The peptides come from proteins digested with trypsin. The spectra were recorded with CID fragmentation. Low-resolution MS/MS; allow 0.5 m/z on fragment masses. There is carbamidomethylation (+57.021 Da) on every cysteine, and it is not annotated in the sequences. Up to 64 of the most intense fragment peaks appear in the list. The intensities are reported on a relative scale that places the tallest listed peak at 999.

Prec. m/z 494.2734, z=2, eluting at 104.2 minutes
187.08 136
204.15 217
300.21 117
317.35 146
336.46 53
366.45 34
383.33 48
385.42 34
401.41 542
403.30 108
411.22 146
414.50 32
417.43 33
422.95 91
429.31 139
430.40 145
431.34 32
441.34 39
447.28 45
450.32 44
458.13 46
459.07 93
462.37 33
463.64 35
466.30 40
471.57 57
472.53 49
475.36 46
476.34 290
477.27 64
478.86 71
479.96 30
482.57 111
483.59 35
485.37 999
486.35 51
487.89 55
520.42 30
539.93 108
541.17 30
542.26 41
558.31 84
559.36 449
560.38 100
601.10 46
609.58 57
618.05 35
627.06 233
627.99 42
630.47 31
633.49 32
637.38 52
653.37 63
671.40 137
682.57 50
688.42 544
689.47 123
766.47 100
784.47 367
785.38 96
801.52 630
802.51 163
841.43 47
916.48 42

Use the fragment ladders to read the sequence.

The precursor sits at m/z 494.2734 with charge 2+, so the neutral mass is 986.532 Da.

y ions read from the C-terminal end; the starting point is water plus a proton (19.018):
y2 204.15: +185.13 = a mass that would fit A + N, or G + K/Q
y3 317.35: +113.20 = L/I
y4 430.40: +113.05 = L/I
y5 559.36: +128.96 = E
y6 688.42: +129.06 = E
y7 801.52: +113.10 = L/I
y8 916.48: +114.96 = D
Gap between the last y ion and the whole peptide (MH+): 71.06 = A

b ions, from the N-terminus, starting at a proton (1.007):
b(n) 187.08: +186.07 = a mass that would fit W, or A + D, or E + G, or S + V
b(n) 300.21: +113.13 = L/I
b(n) 429.31: +129.10 = E
b(n) 558.31: +129.00 = E
b(n) 671.40: +113.09 = L/I
b(n) 784.47: +113.07 = L/I
b(n) 841.43: +56.96 = G
How far from the last b ion to MH+ minus water? 128.10 = K/Q

The peptide matched here is ADLEELLGK; its mass is calculated as 986.528 Da. The ladders do not distinguish L from I or K from Q.

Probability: 0.99
Peaks accounted for:
mz,ion
187.08,b2
204.15,y2
300.21,b3
317.35,y3
401.41,y7 2+
411.22,b4-H2O
429.31,b4
430.40,y4
431.34,y4 iso1
459.07,y8 2+
485.37,p-H2O 2+
558.31,b5
559.36,y5
560.38,y5 iso1
653.37,b6-H2O
671.40,b6
688.42,y6
689.47,y6 iso1
766.47,b7-H2O
784.47,b7
785.38,b7 iso1
801.52,y7
802.51,y7 iso1
841.43,b8
916.48,y8